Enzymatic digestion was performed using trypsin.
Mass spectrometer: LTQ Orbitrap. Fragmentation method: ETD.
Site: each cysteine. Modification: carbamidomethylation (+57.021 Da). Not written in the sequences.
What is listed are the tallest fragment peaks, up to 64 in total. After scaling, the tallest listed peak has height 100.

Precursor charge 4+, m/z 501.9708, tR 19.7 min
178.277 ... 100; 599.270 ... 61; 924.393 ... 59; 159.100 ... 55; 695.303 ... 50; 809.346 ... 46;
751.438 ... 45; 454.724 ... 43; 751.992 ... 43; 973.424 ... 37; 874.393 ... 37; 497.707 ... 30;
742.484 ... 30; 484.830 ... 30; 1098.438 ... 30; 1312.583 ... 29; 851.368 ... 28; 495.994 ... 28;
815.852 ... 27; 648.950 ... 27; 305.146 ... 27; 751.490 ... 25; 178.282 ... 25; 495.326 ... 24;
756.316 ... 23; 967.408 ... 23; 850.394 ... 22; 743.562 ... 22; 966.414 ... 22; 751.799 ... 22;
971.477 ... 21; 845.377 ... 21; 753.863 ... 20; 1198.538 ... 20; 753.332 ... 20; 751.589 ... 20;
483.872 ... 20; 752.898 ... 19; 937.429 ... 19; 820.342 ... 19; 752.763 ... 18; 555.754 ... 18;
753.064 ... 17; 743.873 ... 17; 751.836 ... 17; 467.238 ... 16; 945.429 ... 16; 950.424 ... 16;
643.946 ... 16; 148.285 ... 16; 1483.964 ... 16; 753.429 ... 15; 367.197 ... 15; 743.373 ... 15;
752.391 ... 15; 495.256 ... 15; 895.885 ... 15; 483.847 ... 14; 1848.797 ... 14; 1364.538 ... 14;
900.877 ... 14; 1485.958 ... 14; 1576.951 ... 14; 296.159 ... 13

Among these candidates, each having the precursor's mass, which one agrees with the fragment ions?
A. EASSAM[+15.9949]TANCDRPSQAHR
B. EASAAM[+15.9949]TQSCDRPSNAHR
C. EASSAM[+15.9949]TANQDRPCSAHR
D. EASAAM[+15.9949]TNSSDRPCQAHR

D fits best. The number of matched c and z ions is 10 for A, 9 for B, 8 for C and 16 for D.

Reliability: 99%
Fragment assignments: 159.100 (z1); 296.159 (z2); 305.146 (c3); 367.197 (z3); 454.724 (z7^2+); 495.256 (z4); 555.754 (z9^2+); 599.270 (z10^2+); 695.303 (c7); 756.316 (c14^2+); 809.346 (c8); 815.852 (z14^2+); 820.342 (c15^2+); 851.368 (z15^2+); 924.393 (c17^2+); 1098.438 (c11); 1198.538 (z10+H); 1312.583 (z11+H)